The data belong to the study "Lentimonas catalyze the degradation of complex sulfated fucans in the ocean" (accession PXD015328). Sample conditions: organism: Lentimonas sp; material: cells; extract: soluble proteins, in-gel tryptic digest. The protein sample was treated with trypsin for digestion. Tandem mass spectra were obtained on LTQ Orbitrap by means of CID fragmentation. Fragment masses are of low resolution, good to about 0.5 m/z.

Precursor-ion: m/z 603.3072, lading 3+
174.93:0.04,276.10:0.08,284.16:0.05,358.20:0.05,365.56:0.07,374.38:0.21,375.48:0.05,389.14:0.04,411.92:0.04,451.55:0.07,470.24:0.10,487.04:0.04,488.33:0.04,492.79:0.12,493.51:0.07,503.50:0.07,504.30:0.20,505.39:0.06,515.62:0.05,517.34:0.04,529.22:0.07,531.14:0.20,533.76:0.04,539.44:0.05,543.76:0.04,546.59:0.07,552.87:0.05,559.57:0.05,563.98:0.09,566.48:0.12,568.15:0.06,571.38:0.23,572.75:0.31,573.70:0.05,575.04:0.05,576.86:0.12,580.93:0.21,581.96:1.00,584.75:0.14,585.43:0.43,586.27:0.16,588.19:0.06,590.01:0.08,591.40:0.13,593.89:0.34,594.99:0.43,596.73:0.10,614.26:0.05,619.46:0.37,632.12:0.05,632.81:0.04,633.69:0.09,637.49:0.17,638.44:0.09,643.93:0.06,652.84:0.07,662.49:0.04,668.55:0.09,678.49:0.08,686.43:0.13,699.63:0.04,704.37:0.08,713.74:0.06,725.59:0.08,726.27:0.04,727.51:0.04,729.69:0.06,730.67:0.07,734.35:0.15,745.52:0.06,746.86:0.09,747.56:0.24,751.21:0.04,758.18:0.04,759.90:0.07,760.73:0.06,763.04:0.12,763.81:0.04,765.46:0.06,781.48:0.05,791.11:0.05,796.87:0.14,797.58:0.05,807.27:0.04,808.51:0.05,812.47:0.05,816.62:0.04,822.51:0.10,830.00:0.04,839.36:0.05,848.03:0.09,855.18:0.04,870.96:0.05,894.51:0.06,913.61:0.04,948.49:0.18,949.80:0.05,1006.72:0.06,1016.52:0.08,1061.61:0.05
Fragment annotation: 284.16 b3+, 374.38 y6++, 504.30 y4+ or b5+, 552.87 y9++, 591.40 b6+, 619.46 y5+, 686.43 b7-H2O+, 704.37 b7+, 734.35 y12++, 747.56 y6+, 763.04 y13++, 812.47 y14++, 848.03 y15++, 948.49 b9+, 1061.61 b10+
Rank 1: LAVGYSLDELQN(+0.98)DITR, 90%
Formula: C78H126N20O29
Mass error: -0.1 ppm
Order not shown by the fragments: Y5-S6, D8-E9, N12-R16